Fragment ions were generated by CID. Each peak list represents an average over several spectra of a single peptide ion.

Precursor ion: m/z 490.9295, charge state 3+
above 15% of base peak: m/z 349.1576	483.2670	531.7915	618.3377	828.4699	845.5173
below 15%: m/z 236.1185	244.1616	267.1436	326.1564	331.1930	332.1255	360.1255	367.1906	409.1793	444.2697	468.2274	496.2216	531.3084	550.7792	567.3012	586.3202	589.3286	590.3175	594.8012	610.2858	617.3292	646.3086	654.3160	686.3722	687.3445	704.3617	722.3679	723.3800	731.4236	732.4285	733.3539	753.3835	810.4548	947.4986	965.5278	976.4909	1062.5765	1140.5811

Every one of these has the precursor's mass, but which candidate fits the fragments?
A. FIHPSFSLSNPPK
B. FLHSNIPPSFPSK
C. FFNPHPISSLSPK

(C)
The b and y ions that match come to 2 for A, 2 for B and 13 for C.

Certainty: confident
Peak annotations:
mz,ion
244.1616,y2
267.1436,a2
331.1930,y3
349.1576,int NPH
409.1793,b3
444.2697,y4
483.2670,y9++
496.2216,int FNPH
531.3084,y5
531.7915,y10++
618.3377,y6
654.3160,b12-NH3++
731.4236,y7
810.4548,y8-H2O
828.4699,y8
965.5278,y9
1062.5765,y10
1140.5811,b10